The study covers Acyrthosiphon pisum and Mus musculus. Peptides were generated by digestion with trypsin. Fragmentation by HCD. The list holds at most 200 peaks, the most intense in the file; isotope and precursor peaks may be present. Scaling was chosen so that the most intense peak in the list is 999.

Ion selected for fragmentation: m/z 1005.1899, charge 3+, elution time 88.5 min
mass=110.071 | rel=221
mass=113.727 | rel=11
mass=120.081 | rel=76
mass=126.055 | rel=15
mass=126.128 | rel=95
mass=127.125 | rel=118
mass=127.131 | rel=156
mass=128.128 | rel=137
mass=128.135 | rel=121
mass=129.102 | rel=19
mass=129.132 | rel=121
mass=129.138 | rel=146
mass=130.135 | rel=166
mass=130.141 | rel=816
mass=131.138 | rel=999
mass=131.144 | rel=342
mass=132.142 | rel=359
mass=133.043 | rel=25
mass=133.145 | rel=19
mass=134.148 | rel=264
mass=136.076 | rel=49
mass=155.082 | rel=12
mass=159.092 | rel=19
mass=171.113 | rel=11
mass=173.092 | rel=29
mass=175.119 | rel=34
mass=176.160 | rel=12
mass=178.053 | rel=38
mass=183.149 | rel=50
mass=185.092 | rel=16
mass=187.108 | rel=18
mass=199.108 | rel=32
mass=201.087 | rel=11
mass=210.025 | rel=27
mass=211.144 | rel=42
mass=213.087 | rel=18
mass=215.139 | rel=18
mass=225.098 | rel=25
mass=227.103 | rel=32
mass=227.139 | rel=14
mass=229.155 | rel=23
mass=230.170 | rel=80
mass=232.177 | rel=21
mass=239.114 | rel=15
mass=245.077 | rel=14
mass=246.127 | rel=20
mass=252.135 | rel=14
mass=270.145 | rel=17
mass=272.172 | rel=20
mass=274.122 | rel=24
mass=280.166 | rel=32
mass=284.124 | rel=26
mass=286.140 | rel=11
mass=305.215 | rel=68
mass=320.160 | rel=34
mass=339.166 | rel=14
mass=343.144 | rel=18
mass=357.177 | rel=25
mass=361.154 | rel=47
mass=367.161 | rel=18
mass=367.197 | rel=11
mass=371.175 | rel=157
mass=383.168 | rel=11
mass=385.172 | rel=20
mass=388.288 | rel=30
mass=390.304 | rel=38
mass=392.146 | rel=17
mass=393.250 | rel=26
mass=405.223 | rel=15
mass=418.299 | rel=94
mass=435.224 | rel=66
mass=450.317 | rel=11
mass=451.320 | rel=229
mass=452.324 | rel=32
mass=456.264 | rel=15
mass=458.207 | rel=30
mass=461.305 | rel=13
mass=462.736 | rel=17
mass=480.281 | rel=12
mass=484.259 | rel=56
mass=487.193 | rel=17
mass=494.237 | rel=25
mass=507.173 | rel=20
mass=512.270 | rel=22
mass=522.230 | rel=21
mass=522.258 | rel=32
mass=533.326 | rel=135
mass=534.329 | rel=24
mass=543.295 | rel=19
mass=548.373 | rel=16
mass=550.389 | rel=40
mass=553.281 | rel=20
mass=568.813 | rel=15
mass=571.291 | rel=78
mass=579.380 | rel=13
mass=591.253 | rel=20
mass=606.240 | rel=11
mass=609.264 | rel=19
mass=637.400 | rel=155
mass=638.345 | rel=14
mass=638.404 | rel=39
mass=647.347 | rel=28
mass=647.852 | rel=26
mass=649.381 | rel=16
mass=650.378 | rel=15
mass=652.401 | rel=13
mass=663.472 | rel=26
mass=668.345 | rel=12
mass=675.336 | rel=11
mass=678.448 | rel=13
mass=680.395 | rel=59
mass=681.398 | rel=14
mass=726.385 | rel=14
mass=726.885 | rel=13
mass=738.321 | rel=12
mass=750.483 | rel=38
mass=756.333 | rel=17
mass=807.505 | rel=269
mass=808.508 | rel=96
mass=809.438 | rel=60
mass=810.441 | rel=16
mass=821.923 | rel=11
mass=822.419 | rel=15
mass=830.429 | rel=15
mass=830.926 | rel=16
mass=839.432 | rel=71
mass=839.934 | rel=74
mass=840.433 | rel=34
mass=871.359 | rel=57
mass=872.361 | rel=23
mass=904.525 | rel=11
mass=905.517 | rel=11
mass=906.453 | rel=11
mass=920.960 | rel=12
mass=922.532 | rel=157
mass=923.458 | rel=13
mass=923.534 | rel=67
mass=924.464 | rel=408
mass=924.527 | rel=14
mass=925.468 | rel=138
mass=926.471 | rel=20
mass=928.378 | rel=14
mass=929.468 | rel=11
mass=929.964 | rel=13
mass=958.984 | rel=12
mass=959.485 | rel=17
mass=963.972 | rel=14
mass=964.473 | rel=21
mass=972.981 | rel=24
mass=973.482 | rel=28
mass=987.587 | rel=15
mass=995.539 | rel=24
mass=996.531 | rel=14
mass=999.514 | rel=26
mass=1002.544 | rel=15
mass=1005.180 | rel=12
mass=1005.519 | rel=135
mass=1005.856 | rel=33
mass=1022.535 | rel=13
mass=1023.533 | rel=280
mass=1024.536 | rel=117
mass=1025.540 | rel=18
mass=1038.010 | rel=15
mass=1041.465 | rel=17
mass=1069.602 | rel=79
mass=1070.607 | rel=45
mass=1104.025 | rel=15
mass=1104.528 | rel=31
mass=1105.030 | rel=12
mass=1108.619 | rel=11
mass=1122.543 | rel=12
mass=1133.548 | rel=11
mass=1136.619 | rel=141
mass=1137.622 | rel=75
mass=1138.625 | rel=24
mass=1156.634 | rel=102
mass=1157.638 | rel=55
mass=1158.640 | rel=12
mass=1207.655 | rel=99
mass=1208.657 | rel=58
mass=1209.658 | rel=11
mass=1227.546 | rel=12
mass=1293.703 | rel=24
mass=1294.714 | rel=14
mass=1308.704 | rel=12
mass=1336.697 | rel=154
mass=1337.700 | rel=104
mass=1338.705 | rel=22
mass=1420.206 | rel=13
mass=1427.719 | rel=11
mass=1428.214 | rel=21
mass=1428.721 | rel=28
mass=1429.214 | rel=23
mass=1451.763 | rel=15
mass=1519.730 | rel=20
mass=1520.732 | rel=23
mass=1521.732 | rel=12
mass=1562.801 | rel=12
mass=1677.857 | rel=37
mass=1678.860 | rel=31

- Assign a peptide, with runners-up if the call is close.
  1. (+304.21)-IDFEDVIAEPEGTHSFDGIWK(+304.21)	99%

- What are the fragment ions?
  451.320 y1
637.400 y2
750.483 y3
807.505 y4
922.532 y5
1069.602 y6
1156.634 y7
1293.703 y8
647.347 y8^2
1451.763 y10
726.385 y10^2
1677.857 y12
839.432 y12^2
418.299 b1
533.326 b2
680.395 b3
809.438 b4
924.464 b5
1023.533 b6
1136.619 b7
1207.655 b8
1336.697 b9
1562.801 b11
929.468 b14^2
972.981 b15^2
1104.025 b17^2
904.525 y5-H2O
638.345 y8-H2O^2
830.429 y12-H2O^2
906.453 b5-H2O
963.972 b15-H2O^2
390.304 a1
652.401 a3
995.539 a6
1108.619 a7
1308.704 a9
999.514 prec-NH3^3
171.113 int GI
173.092 int AE-CO
199.108 int EP-CO
201.087 int AE
225.098 int HS
227.103 int EP
239.114 int TH
245.077 int ED
284.124 int PEG
286.140 int DGI
383.168 int GTHS
385.172 int PEGT
392.146 int DFE
487.193 int HSFD
507.173 int DFED
522.230 int PEGTH
609.264 int PEGTHS
110.071 Imm-H
120.081 Imm-F
159.092 Imm-W
305.215 intact tag
126.128 reporter ion
127.125 reporter ion
127.131 reporter ion
128.128 reporter ion
128.135 reporter ion
129.132 reporter ion
129.138 reporter ion
130.135 reporter ion
130.141 reporter ion
131.138 reporter ion
131.144 reporter ion
132.142 reporter ion
133.145 reporter ion
134.148 reporter ion
452.324 y1 M+1
534.329 b2 M+1
638.404 y2 M+1
647.852 y8^2 M+1
681.398 b3 M+1
726.885 y10^2 M+1
808.508 y4 M+1
810.441 b4 M+1
830.926 y12-H2O^2 M+1
839.934 y12^2 M+1
840.433 y12^2 M+2
923.534 y5 M+1
925.468 b5 M+1
926.471 b5 M+2
929.964 b14^2 M+1
964.473 b15-H2O^2 M+1
973.482 b15^2 M+1
1024.536 b6 M+1
1025.540 b6 M+2
1070.607 y6 M+1
1104.528 b17^2 M+1
1105.030 b17^2 M+2
1137.622 b7 M+1
1138.625 b7 M+2
1157.638 y7 M+1
1158.640 y7 M+2
1208.657 b8 M+1
1209.658 b8 M+2
1294.714 y8 M+1
1337.700 b9 M+1
1338.705 b9 M+2
1678.860 y12 M+1

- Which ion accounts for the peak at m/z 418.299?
  The signal at m/z 418.299 corresponds to b1, namely the first residue (I), charge 1+.